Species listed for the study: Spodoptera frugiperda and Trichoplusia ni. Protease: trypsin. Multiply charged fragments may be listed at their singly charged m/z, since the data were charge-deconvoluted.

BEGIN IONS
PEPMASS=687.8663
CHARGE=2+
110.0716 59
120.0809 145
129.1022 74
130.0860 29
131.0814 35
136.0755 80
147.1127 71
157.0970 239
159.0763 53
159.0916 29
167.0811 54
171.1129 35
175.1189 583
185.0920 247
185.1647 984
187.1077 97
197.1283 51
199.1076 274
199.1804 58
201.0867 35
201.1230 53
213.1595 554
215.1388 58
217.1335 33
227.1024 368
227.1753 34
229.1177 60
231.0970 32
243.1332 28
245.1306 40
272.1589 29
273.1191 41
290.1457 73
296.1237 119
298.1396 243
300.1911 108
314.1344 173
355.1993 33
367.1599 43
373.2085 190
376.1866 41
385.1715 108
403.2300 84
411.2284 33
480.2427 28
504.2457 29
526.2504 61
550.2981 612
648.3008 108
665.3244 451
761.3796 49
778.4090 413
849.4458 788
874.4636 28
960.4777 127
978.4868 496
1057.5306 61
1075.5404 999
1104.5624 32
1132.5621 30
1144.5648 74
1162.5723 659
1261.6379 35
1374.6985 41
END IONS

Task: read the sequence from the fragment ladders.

With a charge of 2+, the precursor at m/z 687.8663 amounts to 1373.718 Da as a neutral molecule.

y ions in order from the C-terminus, measured from water plus a proton (19.018):
y1 175.1189: +156.1011 = R
y2 290.1457: +115.0268 = D
y3 403.2300: +113.0843 = L/I
y4 550.2981: +147.0681 = F
y5 665.3244: +115.0263 = D
y6 778.4090: +113.0846 = L/I
y7 849.4458: +71.0368 = A
y8 978.4868: +129.0410 = E
y9 1075.5404: +97.0536 = P
y10 1162.5723: +87.0319 = S
y11 1261.6379: +99.0656 = V
Step from the final y ion to the whole peptide (MH+): 113.09 = L/I

b ladder, starting at 1.007 for a proton, read from the N-terminus:
b2 213.1595: +212.1522 = tentatively L/I + V, order unknown
b3 300.1911: +87.0316 = S

The peptide in the match is LVSPEALDFLDR, at 1373.719 Da by calculation. The mass differences alone cannot distinguish L from I.

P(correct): 0.99
Annotated peaks: 175.12 = y1 | 290.15 = y2 | 403.23 = y3 | 550.30 = y4 | 665.32 = y5 | 778.41 = y6 | 849.45 = y7 | 978.49 = y8 | 1075.54 = y9 | 1162.57 = y10 | 1261.64 = y11 | 213.16 = b2 | 300.19 = b3 | 273.12 = y2-NH3 | 648.30 = y5-NH3 | 761.38 = y6-NH3 | 960.48 = y8-H2O | 1057.53 = y9-H2O | 1144.56 = y10-H2O | 185.16 = a2 | 157.10 = internal-SP-CO | 167.08 = internal-SP-H2O | 185.09 = internal-SP | 187.11 = internal-VS | 199.11 = internal-PE-CO | 201.09 = internal-EA | 201.12 = internal-LD-CO | 227.10 = internal-PE | 229.12 = internal-LD | 296.12 = internal-SPE-H2O | 298.14 = internal-PEA | 314.13 = internal-SPE | 376.19 = internal-LDF | 385.17 = internal-SPEA | 526.25 = internal-PEALD | 120.08 = imm(F)